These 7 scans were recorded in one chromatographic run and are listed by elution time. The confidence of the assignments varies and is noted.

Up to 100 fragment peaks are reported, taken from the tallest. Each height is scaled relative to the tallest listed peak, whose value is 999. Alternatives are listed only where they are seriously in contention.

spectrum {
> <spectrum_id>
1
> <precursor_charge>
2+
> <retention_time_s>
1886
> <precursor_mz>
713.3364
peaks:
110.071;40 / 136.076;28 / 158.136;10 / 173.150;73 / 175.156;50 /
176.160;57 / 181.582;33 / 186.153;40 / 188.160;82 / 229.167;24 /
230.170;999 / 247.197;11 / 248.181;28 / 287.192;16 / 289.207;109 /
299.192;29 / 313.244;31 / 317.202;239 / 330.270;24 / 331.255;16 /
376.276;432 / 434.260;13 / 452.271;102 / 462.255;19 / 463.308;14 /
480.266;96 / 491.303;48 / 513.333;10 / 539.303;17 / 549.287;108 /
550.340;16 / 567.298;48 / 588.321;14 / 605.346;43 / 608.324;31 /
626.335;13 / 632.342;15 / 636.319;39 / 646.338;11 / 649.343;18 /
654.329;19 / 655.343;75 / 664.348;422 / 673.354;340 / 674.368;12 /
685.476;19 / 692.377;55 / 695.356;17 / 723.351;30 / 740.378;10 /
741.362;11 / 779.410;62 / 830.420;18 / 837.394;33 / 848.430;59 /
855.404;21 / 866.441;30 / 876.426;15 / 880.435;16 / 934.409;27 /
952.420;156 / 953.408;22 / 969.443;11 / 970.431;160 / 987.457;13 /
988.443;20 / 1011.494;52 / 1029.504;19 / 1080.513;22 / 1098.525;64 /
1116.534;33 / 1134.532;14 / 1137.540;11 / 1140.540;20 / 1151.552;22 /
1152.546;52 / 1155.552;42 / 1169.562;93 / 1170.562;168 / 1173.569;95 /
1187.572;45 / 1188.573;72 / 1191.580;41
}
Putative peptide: [TMT6plex]-SYS[Phospho]SSNDK[TMT6plex]
Chance of being right: 0.55
Runners-up: [TMT6plex]-SYSS[Phospho]SNDK[TMT6plex], 0.25; [TMT6plex]-SYSSS[Phospho]NDK[TMT6plex], 0.20
Species: Plasmodium falciparum
Annotation (first sequence):
y1+ 376.276
y2+ 491.303
y3+ 605.346
y4+ 692.377
y5+ 779.410
b1+ 317.202
b2+ 480.266
y3-NH3+ 588.321
y4-H2O+ 674.368
y6-H3PO4+ 848.430
y7-H3PO4+ 1011.494
b2-H2O+ 462.255
b3-H3PO4+ 549.287
b4-H3PO4+ 636.319
b5-H3PO4+ 723.351
b6-H3PO4+ 837.394
b7-H3PO4+ 952.420
a1+ 289.207
a2+ 452.271
precursor-H3PO4++ 664.348
Imm-Y 136.076
intact tag 230.170

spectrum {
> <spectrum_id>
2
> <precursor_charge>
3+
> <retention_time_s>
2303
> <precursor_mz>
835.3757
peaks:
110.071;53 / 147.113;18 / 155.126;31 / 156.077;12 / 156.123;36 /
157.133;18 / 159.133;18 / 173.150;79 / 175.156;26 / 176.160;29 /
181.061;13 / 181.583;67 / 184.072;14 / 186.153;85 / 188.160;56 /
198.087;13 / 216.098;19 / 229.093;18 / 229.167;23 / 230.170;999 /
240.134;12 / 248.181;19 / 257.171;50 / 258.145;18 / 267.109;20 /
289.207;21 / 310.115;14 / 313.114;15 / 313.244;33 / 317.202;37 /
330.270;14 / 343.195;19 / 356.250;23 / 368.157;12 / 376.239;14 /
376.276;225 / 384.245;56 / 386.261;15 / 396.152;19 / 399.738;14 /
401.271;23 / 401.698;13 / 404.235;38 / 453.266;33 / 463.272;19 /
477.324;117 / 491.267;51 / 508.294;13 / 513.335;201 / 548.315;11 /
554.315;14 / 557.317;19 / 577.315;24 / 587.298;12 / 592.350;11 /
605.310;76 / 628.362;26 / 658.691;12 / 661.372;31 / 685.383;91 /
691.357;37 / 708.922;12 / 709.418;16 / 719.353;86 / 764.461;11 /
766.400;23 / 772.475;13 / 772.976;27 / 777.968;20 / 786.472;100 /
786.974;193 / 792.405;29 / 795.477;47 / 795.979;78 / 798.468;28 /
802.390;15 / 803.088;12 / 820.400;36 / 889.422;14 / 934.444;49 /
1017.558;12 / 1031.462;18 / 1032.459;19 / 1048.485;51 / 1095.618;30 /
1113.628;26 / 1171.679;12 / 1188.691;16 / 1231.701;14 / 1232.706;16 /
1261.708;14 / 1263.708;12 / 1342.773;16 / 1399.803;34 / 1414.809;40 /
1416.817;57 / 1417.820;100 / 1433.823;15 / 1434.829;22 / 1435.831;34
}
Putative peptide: [TMT6plex]-SSSNNTNNM[Oxidation]T[Phospho]SNEIGDHK[TMT6plex]
Chance of being right: 0.50
Runners-up: [TMT6plex]-SSSNNTNNM[Oxidation]TS[Phospho]NEIGDHK[TMT6plex], 0.50
Species: Plasmodium falciparum
Annotation (first sequence):
y1+ 376.276
y2+ 513.335
y2++ 257.171
y3+ 628.362
y4+ 685.383
y4++ 343.195
y5+ 798.468
y5++ 399.738
b1+ 317.202
b2+ 404.235
b3+ 491.267
b4+ 605.310
b5+ 719.353
b6+ 820.400
b7+ 934.444
b8+ 1048.485
b4-H2O+ 587.298
b6-H2O+ 802.390
b8-NH3+ 1031.462
a1+ 289.207
a2+ 376.239
a3+ 463.272
a4+ 577.315
a5+ 691.357
a6+ 792.405
int GDH 310.115
Imm-H 110.071
intact tag 230.170
b8-NH3+ iso1 1032.459

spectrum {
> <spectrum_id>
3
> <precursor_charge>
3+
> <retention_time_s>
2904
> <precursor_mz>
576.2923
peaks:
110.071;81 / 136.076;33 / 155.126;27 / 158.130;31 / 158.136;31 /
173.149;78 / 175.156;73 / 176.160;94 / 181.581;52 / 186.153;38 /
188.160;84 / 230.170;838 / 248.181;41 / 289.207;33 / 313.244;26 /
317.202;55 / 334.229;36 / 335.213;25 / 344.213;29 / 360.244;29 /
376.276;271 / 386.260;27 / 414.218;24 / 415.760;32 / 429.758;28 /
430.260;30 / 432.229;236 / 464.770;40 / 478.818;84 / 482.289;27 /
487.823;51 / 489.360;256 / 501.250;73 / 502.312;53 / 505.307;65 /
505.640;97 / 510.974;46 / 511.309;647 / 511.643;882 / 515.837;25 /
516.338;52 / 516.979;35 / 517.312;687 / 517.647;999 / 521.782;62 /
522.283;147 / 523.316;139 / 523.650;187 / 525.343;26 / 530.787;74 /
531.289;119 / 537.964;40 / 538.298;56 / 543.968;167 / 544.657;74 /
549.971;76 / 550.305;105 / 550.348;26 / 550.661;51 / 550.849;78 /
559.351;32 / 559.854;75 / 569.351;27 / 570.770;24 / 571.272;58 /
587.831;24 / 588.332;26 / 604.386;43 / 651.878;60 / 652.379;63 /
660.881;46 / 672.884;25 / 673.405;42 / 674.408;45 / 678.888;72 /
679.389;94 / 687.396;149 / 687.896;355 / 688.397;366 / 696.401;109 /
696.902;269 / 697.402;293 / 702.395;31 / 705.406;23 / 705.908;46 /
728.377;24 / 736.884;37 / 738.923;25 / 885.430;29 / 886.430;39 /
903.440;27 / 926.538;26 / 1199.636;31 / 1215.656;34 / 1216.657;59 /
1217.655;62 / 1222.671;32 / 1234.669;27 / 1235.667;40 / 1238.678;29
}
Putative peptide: [TMT6plex]-SDS[Phospho]K[TMT6plex]S[Phospho]DIK[TMT6plex]
Chance of being right: 0.90
Mods: a TMT 6/10/11-plex tag on the N-terminus, phosphorylation on S3, a TMT 6/10/11-plex tag on K4, phosphorylation on S5 and a TMT 6/10/11-plex tag on K8
Intensity explained: 18%
Bonds covered: 5 of 7
Species: Plasmodium falciparum
Order not fixed by the main ion series: S3-S5
Annotation:
y1+ 376.276
y2+ 489.360
y3+ 604.386
b1+ 317.202
b2+ 432.229
y4-H3PO4+ 673.405
y5-H3PO4++ 515.837
b2-H2O+ 414.218
b3-H3PO4+ 501.250
b4-H3PO4++ 429.758
b6-H3PO4++ 570.770
a1+ 289.207
intact tag 230.170
b4-H3PO4++ iso1 430.260

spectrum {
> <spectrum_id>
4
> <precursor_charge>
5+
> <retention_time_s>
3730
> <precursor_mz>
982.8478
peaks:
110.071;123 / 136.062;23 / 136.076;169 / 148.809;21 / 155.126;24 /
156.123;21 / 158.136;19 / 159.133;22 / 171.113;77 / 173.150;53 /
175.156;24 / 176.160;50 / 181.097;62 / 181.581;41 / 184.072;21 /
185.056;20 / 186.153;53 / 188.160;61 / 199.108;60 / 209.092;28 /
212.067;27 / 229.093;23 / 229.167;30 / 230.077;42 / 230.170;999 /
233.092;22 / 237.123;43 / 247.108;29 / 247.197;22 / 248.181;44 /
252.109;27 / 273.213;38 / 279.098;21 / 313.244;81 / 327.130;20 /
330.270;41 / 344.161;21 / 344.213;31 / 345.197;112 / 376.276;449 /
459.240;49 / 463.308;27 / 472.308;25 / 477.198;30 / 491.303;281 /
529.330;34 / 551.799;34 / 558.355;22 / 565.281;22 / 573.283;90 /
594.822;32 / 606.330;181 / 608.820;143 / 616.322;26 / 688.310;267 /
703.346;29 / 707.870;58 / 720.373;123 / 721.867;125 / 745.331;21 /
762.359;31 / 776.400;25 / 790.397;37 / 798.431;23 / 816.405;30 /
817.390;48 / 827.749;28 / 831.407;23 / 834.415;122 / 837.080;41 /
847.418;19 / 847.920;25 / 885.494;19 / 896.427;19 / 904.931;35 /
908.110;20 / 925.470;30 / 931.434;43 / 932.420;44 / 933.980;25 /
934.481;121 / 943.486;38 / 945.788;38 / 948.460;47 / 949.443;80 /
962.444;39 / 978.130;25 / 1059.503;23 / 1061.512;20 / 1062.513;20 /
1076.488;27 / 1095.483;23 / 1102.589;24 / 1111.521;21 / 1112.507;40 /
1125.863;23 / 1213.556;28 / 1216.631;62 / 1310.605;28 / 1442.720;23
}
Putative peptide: [TMT6plex]-DNNDGK[TMT6plex]NPEHNDDNNK[TMT6plex]PNDNLT[Phospho]NDEPTYNNNDDK[TMT6plex]
Chance of being right: 0.50
Runners-up: [TMT6plex]-DNNDGK[TMT6plex]NPEHNDDNNK[TMT6plex]PNDNLTNDEPT[Phospho]YNNNDDK[TMT6plex], 0.45
Species: Plasmodium falciparum
Annotation (first sequence):
y1+ 376.276
y2+ 491.303
y3+ 606.330
y4+ 720.373
y5+ 834.415
y6+ 948.460
y7+ 1111.521
b1+ 345.197
b2+ 459.240
b3+ 573.283
b4+ 688.310
b5+ 745.331
b6+ 1102.589
b6++ 551.799
b7+ 1216.631
b7++ 608.820
b9+ 1442.720
b9++ 721.867
b10++ 790.397
b11++ 847.418
b11+++ 565.281
b12++ 904.931
b13++ 962.444
b15++ 1076.488
b16+++ 837.080
b19+++ 945.788
y4-NH3+ 703.346
y5-H2O+ 816.405
y5-NH3+ 817.390
y6-NH3+ 931.434
int PT-CO 171.113
int PT-H2O 181.097
int PT 199.108
int NN 229.093
int ND 230.077
int HN 252.109
int PND 327.130
int K[TMT6plex]N 472.308
int GK[TMT6plex]N 529.330
Imm-H 110.071
Imm-Y 136.076
intact tag 230.170
b11++ iso1 847.920

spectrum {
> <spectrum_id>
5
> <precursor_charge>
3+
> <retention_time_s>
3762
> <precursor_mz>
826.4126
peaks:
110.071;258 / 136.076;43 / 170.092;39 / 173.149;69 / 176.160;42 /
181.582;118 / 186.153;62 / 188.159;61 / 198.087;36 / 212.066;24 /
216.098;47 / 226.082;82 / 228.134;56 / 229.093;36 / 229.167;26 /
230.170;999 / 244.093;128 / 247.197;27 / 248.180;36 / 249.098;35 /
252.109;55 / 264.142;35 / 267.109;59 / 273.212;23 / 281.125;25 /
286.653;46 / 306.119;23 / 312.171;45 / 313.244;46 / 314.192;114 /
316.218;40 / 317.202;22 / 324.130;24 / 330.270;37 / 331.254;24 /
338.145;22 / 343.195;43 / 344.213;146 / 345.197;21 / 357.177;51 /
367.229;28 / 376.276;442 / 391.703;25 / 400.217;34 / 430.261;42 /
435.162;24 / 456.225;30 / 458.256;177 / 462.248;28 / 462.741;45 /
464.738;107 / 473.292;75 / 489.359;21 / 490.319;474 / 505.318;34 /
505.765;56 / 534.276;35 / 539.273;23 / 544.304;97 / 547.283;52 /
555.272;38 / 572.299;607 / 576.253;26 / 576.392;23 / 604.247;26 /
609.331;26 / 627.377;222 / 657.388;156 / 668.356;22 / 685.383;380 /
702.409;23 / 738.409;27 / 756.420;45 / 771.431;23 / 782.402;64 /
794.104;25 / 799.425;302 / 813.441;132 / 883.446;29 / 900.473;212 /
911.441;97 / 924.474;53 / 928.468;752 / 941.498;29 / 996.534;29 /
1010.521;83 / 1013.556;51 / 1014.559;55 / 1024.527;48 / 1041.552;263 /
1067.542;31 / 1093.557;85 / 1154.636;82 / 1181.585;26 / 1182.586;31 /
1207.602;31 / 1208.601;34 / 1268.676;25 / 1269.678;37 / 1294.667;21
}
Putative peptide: [TMT6plex]-NNNINEIINTS[Phospho]QGEHNK[TMT6plex]
Chance of being right: 0.95
Mods: a TMT 6/10/11-plex tag on the N-terminus, phosphorylation on S11 and a TMT 6/10/11-plex tag on K17
Intensity explained: 80%
Bonds covered: 15 of 16
Species: Plasmodium falciparum
Order not fixed by the main ion series: T10-S11
Annotation:
y1+ 376.276
y2+ 490.319
y3+ 627.377
y3++ 314.192
y4+ 756.420
y5+ 813.441
y6+ 941.498
b1+ 344.213
b2+ 458.256
b3+ 572.299
b4+ 685.383
b5+ 799.425
b6+ 928.468
b7+ 1041.552
b8+ 1154.636
b9+ 1268.676
y2-NH3+ 473.292
y4-H2O+ 738.409
y6-NH3+ 924.474
y6-H2O++ 462.248
y6-NH3++ 462.741
y7-H3PO4+ 1010.521
y7-H3PO4++ 505.765
b3-NH3+ 555.272
b4-NH3+ 668.356
b5-NH3+ 782.402
b6-NH3+ 911.441
b7-NH3+ 1024.527
a1+ 316.218
a2+ 430.261
a3+ 544.304
a4+ 657.388
a5+ 771.431
a6+ 900.473
a7+ 1013.556
int NT-H2O 198.087
int NT 216.098
int NE-H2O 226.082
int NI 228.134
int NN 229.093
int NE 244.093
int EH-H2O 249.098
int HN 252.109
int EH 267.109
int GEH-H2O 306.119
int GEH 324.130
int INE 357.177
Imm-H 110.071
intact tag 230.170
a7+ iso1 1014.559
b9+ iso1 1269.678

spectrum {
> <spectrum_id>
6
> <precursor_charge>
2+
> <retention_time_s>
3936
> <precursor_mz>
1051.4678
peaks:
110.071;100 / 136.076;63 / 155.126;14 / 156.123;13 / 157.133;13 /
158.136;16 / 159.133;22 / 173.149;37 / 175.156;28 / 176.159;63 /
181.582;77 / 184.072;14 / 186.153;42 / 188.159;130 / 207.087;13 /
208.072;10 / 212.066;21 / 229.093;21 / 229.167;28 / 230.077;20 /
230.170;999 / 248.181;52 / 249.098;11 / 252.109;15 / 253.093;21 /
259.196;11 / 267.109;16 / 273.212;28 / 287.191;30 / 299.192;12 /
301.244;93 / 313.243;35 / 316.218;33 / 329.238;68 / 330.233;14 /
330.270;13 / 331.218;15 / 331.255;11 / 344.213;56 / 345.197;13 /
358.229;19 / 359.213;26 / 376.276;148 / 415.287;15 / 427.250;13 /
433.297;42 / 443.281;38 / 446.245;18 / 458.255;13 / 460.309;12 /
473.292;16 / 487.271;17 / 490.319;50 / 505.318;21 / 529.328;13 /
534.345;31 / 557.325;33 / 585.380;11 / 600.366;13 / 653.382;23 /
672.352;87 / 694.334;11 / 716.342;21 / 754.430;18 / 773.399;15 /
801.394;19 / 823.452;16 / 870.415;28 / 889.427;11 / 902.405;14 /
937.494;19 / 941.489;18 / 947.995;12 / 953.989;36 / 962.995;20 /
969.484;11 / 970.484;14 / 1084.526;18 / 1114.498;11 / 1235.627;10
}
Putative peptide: [TMT6plex]-VNNDES[Phospho]VNS[Phospho]TYNK[TMT6plex]
Chance of being right: 0.95
Mods: a TMT 6/10/11-plex tag on the N-terminus, phosphorylation on S6, phosphorylation on S9 and a TMT 6/10/11-plex tag on K13
Intensity explained: 54%
Bonds covered: 9 of 12
Species: Plasmodium falciparum
Order not fixed by the main ion series: S6-S9
Annotation:
y1+ 376.276
y2+ 490.319
y3+ 653.382
y4+ 754.430
b1+ 329.238
b2+ 443.281
b3+ 557.325
b4+ 672.352
b5+ 801.394
y2-NH3+ 473.292
y5-H3PO4+ 823.452
y6-H3PO4+ 937.494
b6-H3PO4+ 870.415
b7-H3PO4+ 969.484
a1+ 301.244
a2+ 415.287
a3+ 529.328
a5+ 773.399
Imm-Y 136.076
intact tag 230.170

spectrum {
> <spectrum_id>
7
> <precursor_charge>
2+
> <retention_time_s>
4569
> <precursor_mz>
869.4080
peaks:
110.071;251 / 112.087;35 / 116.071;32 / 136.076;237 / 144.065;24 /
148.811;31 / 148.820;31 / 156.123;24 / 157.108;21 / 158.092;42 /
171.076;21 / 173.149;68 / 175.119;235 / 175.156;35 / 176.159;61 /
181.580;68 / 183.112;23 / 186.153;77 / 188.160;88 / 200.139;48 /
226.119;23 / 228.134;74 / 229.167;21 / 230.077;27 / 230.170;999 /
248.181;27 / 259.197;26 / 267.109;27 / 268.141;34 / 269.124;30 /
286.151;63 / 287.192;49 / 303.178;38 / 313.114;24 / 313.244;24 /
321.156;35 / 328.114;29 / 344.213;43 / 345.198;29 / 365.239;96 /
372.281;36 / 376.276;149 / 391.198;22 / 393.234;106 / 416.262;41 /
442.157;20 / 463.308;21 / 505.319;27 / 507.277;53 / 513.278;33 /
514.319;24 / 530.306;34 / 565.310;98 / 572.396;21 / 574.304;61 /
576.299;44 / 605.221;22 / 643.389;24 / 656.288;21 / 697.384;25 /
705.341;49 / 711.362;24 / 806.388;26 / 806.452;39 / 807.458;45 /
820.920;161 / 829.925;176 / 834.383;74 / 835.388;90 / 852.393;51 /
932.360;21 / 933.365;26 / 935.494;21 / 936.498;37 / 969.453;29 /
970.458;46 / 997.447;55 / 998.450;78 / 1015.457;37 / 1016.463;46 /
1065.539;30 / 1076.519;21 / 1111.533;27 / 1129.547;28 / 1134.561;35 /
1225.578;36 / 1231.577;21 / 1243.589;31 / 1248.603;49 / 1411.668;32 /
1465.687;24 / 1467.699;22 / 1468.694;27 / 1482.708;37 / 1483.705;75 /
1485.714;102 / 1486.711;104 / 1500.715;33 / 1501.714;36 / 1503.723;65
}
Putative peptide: [TMT6plex]-YNS[Phospho]EEYINIQR
Chance of being right: 0.99
Mods: a TMT 6/10/11-plex tag on the N-terminus and phosphorylation on S3
Intensity explained: 40%
Bonds covered: 9 of 10
Species: Plasmodium falciparum
Order not fixed by the main ion series: S3-E4
Annotation:
y1+ 175.119
y2+ 303.178
y3+ 416.262
y4+ 530.306
y5+ 643.389
y6+ 806.452
y7+ 935.494
b1+ 393.234
b2+ 507.277
b5+ 932.360
y1-H2O+ 157.108
y1-NH3+ 158.092
y2-NH3+ 286.151
y4-NH3+ 513.278
b3-H3PO4+ 576.299
b4-H3PO4+ 705.341
b5-H3PO4+ 834.383
b6-H3PO4+ 997.447
a1+ 365.239
int YIN 391.198
Imm-R-NH3 112.087
Imm-Y 136.076
intact tag 230.170

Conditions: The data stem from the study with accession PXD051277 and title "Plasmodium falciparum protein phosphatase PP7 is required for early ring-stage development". Biological source: Plasmodium falciparum 3D7. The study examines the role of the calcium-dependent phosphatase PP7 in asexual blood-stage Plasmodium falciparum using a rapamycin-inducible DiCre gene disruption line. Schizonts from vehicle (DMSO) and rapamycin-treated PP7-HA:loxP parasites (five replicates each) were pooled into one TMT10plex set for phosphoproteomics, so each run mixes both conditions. Recorded for this sample: strain: 3D7 DiCre PP7-HA:loxP; material: schizonts (saponin-lysed parasite pellet); medium: RPMI 1640 with Albumax II in human erythrocytes; extract: SMOAC phosphopeptide enrichment, basic reversed-phase fractionation; tmt channels: vehicle (DMSO) vs rapamycin-induced PP7 disruption, 5 each; fraction: fraction 4. For digestion, trypsin was used. Instrument = Orbitrap Eclipse; fragmentation = HCD.